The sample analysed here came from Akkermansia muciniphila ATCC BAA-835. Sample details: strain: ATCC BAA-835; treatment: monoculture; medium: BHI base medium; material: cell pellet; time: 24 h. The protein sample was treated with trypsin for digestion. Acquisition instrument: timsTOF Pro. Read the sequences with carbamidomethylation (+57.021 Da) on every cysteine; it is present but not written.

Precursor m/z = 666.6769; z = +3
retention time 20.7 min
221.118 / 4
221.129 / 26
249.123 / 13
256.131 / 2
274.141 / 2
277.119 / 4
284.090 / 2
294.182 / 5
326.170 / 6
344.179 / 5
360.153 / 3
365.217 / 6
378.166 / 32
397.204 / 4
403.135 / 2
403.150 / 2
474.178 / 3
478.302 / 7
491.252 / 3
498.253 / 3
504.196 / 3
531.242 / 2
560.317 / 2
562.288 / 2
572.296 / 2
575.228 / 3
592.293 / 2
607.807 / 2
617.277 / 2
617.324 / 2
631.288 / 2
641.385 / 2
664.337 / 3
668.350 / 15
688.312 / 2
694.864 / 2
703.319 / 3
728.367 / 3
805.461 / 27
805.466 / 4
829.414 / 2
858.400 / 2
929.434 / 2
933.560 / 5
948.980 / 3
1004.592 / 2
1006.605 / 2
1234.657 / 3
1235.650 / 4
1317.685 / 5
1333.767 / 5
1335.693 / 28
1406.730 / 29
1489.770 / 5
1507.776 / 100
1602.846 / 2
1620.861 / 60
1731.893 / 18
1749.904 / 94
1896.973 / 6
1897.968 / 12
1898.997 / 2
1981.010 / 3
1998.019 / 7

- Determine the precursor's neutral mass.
  1997.009 Da = 3 × (m/z − 1.00728).

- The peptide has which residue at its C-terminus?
  It is lysine (K).

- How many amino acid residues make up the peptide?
  18 residues in total.

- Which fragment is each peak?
  a2 at 221.129, b2 at 249.123, int TAT-H2O at 256.131, int TAT at 274.141, int FE at 277.119, y2 at 294.182, int EIT-H2O at 326.170, int EIT at 344.179, b3-H2O at 360.153, y3 at 365.217, b3 at 378.166, y4 at 478.302, b4 at 491.252, y10++ at 560.317, b5 at 592.293, y12++ at 668.350, y13-H2O++ at 694.864, y7 at 805.466, y8 at 933.560, y17++ at 948.980, y9 at 1004.592, y11 at 1234.657, y11 isotope at 1235.650, y12-H2O at 1317.685, y12 at 1335.693, y13 at 1406.730, y14-H2O at 1489.770, y14 at 1507.776, y15-H2O at 1602.846, y15 at 1620.861, y16-H2O at 1731.893, y16 at 1749.904, y17 at 1896.973, y17 isotope at 1897.968, p at 1998.019

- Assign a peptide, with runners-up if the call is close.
  TFEITATDDAKPMVLAFK
Chance of being right: 99%

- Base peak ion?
  The annotation at m/z 1507.776 is y14, which stands for the last 14 residues (TATDDAKPMVLAFK), charge 1+.

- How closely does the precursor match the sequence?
  A theoretical m/z of 666.6799 puts the error at -4.5 ppm.

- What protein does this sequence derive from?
  Elongation factor G (fusA, B2UMU2), residues 321 to 338.